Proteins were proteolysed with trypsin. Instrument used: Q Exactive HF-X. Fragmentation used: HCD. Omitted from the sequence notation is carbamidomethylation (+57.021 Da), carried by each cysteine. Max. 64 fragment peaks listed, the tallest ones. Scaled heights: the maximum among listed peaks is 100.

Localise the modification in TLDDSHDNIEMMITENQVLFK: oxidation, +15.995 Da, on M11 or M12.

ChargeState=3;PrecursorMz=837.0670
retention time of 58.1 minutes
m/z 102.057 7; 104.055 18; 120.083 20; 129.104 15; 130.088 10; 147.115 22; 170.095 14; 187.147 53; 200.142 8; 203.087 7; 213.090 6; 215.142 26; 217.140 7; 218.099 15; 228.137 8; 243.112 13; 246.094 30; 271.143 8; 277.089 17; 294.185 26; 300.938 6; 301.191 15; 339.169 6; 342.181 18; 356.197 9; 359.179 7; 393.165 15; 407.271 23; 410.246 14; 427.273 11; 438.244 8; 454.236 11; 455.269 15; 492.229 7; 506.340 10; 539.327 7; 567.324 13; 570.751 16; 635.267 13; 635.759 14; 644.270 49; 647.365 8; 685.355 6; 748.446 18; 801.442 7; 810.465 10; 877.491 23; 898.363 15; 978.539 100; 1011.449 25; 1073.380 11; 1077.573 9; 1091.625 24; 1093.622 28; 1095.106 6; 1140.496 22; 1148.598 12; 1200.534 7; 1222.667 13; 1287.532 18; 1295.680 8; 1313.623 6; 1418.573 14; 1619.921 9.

b11²⁺ at 644.270, y10 at 1222.667 and b11 at 1287.532 will fit M11 but will not fit M12. TLDDSHDNIEM[+15.9949]MITENQVLFK, with M11 as the site.

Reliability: very high, 99%
Labelled peaks: 102.057 immonium E, 104.055 immonium M, 120.083 immonium F, 129.104 y1-H2O, 130.088 y1-NH3, 147.115 y1, 187.147 a2, 200.142 internal NI-CO, 215.142 b2, 228.137 internal NI, 243.112 internal NQ, 277.089 internal EM[+15.9949], 294.185 y2, 342.181 internal NQV, 407.271 y3, 455.269 internal NQVL, 506.340 y4, 570.751 b10²⁺, 635.267 b11-H2O²⁺, 635.759 b11-NH3²⁺, 644.270 b11²⁺, 685.355 y11²⁺, 748.446 y6, 877.491 y7, 898.363 b8, 978.539 y8, 1011.449 b9, 1091.625 y9, 1140.496 b10, 1222.667 y10, 1287.532 b11, 1418.573 b12